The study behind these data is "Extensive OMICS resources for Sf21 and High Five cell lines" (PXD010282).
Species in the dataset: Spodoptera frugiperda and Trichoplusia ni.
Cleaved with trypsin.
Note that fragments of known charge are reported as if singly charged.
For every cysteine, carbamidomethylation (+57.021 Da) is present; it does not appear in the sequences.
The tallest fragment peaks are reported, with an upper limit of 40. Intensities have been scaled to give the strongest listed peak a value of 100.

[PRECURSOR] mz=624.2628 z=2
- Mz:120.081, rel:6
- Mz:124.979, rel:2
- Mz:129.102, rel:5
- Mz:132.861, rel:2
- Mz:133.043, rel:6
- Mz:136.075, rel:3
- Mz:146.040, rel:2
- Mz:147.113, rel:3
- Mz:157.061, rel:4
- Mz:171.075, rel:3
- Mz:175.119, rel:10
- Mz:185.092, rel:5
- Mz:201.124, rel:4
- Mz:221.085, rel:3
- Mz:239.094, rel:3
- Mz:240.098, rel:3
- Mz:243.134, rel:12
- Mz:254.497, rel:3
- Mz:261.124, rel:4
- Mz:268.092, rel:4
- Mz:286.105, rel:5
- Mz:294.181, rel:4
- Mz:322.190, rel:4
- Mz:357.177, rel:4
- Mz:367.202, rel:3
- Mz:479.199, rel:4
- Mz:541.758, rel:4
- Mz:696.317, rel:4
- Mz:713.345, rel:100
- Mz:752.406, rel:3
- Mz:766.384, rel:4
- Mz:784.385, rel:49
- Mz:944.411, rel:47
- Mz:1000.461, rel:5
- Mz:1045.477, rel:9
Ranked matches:
* DSTCAPYMFR | high
Molecular formula: C53H78N14O17S2
Theoretical neutral mass: 1246.5111 Da
Mass error: -0.0 ppm
Intensity explained: 75%
Cleavages seen: 6 of 9
Precursor neutral mass: 1246.511 Da
Stretches of unproven order: D1-S2, P6-M8
Assignments: 120.081 imm F, 133.043 imm C(cam), 136.075 imm Y, 175.119 y1, 261.124 internal PY, 286.105 b3-H2O, 322.190 y2, 357.177 y5++, 696.317 y5-NH3, 713.345 y5, 784.385 y6, 944.411 y7, 1045.477 y8